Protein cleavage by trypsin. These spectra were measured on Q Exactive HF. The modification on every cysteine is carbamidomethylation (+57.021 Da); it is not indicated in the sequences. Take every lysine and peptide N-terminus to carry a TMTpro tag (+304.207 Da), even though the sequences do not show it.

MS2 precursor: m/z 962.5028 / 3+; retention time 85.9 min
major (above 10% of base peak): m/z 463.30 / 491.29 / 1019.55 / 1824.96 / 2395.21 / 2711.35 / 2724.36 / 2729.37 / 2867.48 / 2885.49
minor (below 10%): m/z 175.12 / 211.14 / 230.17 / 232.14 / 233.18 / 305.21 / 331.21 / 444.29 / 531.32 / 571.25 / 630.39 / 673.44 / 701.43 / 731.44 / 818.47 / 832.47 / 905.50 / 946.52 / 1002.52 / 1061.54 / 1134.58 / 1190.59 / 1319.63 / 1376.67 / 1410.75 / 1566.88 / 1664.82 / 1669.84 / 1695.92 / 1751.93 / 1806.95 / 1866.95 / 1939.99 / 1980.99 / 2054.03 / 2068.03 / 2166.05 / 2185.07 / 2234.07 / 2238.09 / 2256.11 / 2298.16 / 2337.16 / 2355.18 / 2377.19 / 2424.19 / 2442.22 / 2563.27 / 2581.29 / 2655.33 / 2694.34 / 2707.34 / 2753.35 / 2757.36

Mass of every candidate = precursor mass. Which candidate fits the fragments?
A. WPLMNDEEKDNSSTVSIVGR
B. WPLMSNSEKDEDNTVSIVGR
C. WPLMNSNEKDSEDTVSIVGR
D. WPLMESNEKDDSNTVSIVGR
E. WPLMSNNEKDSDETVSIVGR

(A)

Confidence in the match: 99%
Peak labels:
prec 2885.49
y19 2395.21
b1 491.29
y10 1019.55
a1 463.30
y14 1824.96
y19-H2O 2377.19
tag ion 305.21
y17 2185.07
b14-H2O 2238.09
y11 1134.58
y12 1566.88
b10 1866.95
b3 701.43
y5 531.32
y16 2054.03
b6 1061.54
y9 905.50
y13 1695.92
y2 232.14
y8 818.47
y1 175.12
b4 832.47
y3 331.21
y15 1939.99
y18 2298.16
b9 1751.93
b16-H2O 2424.19
b7 1190.59
y14-H2O 1806.95
y7 731.44
b19-NH3 2694.34
y6 630.39
b12 2068.03
b16 2442.22
b8 1319.63
internal PLMND 571.25
y4 444.29
b11 1980.99
b15 2355.18
y10-NH3 1002.52
b5 946.52
b14 2256.11
internal PL 211.14
b15-H2O 2337.16
a3 673.44